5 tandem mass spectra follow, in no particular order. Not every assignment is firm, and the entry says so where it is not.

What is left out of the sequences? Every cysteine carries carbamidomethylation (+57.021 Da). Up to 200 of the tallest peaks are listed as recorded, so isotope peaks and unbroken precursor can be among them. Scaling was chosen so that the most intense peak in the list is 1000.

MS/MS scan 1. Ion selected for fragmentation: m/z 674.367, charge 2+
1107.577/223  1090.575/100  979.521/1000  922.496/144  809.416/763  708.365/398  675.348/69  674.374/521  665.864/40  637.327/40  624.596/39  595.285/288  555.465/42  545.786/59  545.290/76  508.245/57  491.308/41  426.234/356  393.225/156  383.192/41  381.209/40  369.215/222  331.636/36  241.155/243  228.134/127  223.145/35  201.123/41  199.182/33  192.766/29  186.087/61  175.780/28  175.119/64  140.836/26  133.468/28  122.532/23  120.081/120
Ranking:
* (+27.99)-IVQGLTISDFAR | 90%
Chemical formula: C60H98N16O19
Intensity explained: 78%
Annotation: 175.119 y1, 393.225 y3, 508.245 y4, 595.285 y5, 708.365 y6, 809.416 y7, 922.496 y8, 979.521 y9, 1107.577 y10, 241.155 b2, 369.215 b3, 426.234 b4, 545.290 y10-H2O++, 223.145 b2-H2O, 186.087 int QG, 201.123 int IS, 228.134 int VQ, 120.081 Imm-F

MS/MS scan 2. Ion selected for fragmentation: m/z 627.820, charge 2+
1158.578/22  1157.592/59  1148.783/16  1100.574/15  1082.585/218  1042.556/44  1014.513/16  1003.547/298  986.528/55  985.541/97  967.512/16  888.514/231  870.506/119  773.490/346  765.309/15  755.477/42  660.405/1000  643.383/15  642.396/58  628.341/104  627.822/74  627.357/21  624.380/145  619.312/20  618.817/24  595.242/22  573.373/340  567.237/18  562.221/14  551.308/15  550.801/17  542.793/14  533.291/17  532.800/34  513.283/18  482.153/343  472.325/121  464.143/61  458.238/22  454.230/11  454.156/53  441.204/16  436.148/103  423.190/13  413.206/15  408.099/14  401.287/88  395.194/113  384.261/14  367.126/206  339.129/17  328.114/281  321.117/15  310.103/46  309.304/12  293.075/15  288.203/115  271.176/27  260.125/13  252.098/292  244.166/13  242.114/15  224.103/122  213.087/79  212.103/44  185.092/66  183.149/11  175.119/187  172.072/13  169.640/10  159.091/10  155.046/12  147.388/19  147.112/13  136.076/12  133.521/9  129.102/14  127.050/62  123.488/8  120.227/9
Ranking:
* GN(-17.03)PDDLSTAILR | 75%
Annotation: 175.119 y1, 288.203 y2, 401.287 y3, 472.325 y4, 573.373 y5, 660.405 y6, 773.490 y7, 888.514 y8, 1003.547 y9, 550.801 y10++, 155.046 b2, 252.098 b3, 367.126 b4, 482.153 b5, 595.242 b6, 271.176 y2-NH3, 384.261 y3-NH3, 642.396 y6-H2O, 643.383 y6-NH3, 755.477 y7-H2O, 870.506 y8-H2O, 985.541 y9-H2O, 1082.585 y10-H2O, 464.143 b5-H2O, 765.309 b8-H2O, 127.050 a2, 224.103 a3, 339.129 a4, 454.156 a5, 618.817 precursor-H2O++, 627.822 precursor++, 185.092 int PD-CO, 213.087 int PD, 242.114 int STA-H2O, 260.125 int STA, 310.103 int N(-17.03)PD, 328.114 int PDD, 551.308 y10++ iso1

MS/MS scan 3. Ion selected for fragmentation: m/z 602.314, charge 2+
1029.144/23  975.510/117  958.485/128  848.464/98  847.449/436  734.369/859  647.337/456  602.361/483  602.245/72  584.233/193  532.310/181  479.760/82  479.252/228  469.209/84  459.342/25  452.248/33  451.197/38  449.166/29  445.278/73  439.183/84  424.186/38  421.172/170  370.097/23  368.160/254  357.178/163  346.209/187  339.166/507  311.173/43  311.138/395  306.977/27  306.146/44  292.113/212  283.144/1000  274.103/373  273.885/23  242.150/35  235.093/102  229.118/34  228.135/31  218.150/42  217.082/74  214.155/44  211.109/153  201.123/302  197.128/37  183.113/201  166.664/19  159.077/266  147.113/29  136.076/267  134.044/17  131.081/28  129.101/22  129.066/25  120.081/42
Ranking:
* EVQLSN(+0.98)SVGAAK | 99%
Chemical formula: C50H86N14O20
Intensity explained: 46%
Annotation: 147.113 y1, 218.150 y2, 346.209 y4, 445.278 y5, 532.310 y6, 647.337 y7, 734.369 y8, 847.449 y9, 975.510 y10, 229.118 b2, 357.178 b3, 129.101 y1-H2O, 958.485 y10-NH3, 479.252 y10-H2O++, 211.109 b2-H2O, 339.166 b3-H2O, 452.248 b4-H2O, 201.123 a2, 129.066 int GA, 214.155 int QL-CO, 228.135 int VQ, 242.150 int QL

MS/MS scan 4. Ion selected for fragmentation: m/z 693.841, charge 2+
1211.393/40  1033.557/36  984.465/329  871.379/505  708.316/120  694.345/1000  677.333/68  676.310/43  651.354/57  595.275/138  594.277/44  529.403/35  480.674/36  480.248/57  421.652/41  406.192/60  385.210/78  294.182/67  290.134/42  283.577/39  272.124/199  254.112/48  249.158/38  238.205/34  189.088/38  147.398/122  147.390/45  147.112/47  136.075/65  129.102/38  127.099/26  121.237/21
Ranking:
* STTLIYNSTSDGK | 99%
Chemical formula: C58H95N15O24
Intensity explained: 44%
Termini: one end was not made by the enzyme
Annotation: 147.112 y1, 406.192 y4, 594.277 y6, 708.316 y7, 871.379 y8, 984.465 y9, 189.088 b2, 290.134 b3, 129.102 y1-H2O, 272.124 b3-H2O, 385.210 b4-H2O, 136.075 Imm-Y

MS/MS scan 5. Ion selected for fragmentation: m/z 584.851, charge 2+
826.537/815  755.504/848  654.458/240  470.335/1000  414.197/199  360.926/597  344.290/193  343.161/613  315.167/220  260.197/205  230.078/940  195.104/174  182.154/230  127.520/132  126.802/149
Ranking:
* (+43.01)-DALATALPLLK | 60%
* (+43.01)-DALATALPILK | 30%
Annotation (top candidate): 260.197 y2, 470.335 y4, 654.458 y6, 755.504 y7, 826.537 y8, 230.078 b2, 343.161 b3, 414.197 b4, 315.167 a3

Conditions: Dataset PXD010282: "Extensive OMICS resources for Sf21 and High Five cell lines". The study's record names Spodoptera frugiperda and Trichoplusia ni. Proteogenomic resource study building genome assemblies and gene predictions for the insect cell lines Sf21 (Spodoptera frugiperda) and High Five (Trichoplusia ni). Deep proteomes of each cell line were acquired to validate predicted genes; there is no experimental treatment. Proteolysis: trypsin. Fragment m/z values are singly charged equivalents where a charge could be assigned, and as recorded otherwise.